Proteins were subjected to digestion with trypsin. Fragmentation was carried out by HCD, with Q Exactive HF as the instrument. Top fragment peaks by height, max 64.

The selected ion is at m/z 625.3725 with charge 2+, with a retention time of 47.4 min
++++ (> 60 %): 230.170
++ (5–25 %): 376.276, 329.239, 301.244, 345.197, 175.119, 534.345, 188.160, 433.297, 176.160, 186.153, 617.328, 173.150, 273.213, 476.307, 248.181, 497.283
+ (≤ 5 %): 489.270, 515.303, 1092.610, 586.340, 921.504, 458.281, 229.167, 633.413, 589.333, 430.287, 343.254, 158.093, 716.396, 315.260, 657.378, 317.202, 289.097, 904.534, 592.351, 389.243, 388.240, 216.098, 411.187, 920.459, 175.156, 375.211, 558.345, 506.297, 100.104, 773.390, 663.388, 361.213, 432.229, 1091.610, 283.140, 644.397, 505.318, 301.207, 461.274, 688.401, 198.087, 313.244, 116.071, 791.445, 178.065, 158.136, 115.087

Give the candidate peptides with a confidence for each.
[+229.1629]-VC[+57.0215]QVTGK[+229.1629]
Match confidence: 99%

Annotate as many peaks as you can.
230.170 tag ion | 301.244 a1 | 329.239 b1 | 376.276 y1 | 433.297 y2 | 461.274 a2 | 489.270 b2 | 534.345 y3 | 589.333 a3 | 617.328 b3 | 633.413 y4 | 688.401 a4 | 716.396 b4 | 921.504 y6

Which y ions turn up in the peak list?
y1, y2, y3, y4 and y6.

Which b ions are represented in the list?
b1, b2, b3 and b4.

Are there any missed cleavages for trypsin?
No, none.